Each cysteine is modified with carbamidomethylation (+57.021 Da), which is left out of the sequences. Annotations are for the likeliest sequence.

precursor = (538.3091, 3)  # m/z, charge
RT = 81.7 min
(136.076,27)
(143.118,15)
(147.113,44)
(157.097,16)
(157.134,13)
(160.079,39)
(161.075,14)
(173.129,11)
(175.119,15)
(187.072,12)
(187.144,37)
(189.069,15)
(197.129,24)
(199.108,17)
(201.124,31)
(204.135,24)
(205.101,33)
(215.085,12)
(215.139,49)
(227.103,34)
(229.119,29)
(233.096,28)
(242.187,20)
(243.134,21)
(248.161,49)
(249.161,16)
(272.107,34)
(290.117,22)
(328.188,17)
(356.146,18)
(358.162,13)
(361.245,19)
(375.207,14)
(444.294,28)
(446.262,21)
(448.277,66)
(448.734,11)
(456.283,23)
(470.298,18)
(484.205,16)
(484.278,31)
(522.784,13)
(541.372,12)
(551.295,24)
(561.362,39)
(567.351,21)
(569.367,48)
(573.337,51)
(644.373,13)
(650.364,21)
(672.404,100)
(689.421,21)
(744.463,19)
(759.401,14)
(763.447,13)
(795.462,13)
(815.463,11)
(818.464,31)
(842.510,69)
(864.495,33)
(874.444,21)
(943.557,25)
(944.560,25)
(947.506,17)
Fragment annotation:
y1 +K 147.113
y2 +T 248.161
y3 +L 361.245
y4 +S 448.277
y5 +I 561.362
y6 +Q 689.421
y7 +E 818.464
y8 +E 947.506
y9 2+ +P 522.784
b2 +LK 242.187
b4 +LD 470.298
b5 +V 569.367
b7 +PE 795.462
a5 541.372
internal LDV 328.188
internal PEE 356.146
internal KLDV 456.283
internal PEEQ 484.205
Best candidate: LKLDVPEEQISLTK - 99%
Mods: none; Molecular formula: C72H125N17O24; Calculated mass: 1611.9083 Da; Precursor error: -1.8 ppm; Matched intensity: 29%; Cleavages seen: 11 of 13; Organism: Fusobacterium nucleatum; Observed mass: 1611.905 Da; Order taken from the database: L1-K2, L3-D4

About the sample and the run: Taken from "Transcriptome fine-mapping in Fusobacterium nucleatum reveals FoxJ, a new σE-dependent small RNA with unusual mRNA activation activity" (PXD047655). organism=Fusobacterium nucleatum subsp. nucleatum ATCC 23726. Recorded for this sample: strain: ATCC 23726; material: cells; genome: NZ_CP028109.1. Enzyme: trypsin. Mass spectrometer: Orbitrap Fusion. Fragmentation method: HCD.